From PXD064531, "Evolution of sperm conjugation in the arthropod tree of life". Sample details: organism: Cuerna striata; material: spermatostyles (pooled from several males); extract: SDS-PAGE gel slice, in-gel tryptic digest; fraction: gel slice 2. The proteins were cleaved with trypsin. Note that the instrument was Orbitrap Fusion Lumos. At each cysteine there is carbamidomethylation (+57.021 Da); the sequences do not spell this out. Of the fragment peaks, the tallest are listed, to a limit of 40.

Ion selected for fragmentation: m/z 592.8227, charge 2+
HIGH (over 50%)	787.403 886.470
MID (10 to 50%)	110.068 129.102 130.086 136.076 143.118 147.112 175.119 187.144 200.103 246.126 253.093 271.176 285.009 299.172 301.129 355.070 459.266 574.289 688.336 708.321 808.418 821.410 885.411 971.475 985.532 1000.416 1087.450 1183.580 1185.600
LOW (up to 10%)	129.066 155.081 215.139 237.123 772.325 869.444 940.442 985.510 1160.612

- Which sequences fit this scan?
  1. GAAVVVNDLGGGR (99%)

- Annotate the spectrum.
  129.066 b2, 175.119 y1, 200.103 b3, 271.176 a4, 299.172 b4, 459.266 y5, 574.289 y6, 688.336 y7, 787.403 y8, 869.444 y9-NH3, 886.470 y9, 985.532 y10